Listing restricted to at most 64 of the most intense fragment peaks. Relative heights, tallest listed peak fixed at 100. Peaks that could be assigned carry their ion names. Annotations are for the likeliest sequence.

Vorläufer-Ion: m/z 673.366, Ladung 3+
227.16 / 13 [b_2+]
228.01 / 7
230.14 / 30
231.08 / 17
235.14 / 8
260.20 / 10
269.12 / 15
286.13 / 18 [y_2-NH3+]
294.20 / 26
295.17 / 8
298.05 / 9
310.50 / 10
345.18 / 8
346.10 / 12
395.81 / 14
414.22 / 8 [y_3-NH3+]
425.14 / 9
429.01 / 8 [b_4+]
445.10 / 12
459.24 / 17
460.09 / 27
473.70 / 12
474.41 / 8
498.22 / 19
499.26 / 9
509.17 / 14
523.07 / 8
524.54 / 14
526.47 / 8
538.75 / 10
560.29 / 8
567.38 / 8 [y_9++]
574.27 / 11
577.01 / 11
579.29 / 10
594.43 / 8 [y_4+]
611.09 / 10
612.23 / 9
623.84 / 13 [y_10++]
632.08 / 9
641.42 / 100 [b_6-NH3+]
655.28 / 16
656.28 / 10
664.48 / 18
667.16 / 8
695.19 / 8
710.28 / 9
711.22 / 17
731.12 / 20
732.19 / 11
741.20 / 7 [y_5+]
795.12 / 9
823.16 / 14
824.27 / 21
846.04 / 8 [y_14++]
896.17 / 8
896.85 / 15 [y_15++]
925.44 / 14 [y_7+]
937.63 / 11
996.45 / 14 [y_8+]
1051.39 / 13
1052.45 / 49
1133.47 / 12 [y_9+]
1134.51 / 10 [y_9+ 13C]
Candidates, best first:
#1 LITTNDNIHALAFYQKR (secure)
Modifications: none
Cleavages seen: 9 of 16
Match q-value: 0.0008
From protein: Uncharacterized protein YxbD (yxbD, P46328)
Residues: 100-116

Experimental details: The sample material stems from Bacillus subtilis subsp. subtilis NCIB 3610 = ATCC 6051 = DSM 10. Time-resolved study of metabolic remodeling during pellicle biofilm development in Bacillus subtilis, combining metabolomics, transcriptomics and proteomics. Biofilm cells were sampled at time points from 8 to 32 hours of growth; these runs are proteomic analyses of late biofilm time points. Experimental condition: strain: NCIB 3610; material: pellicle biofilm cells; time: 28 h. Protein cleavage by trypsin. The fragments were produced by HCD. MS2 resolution: low (0.5 m/z tolerance).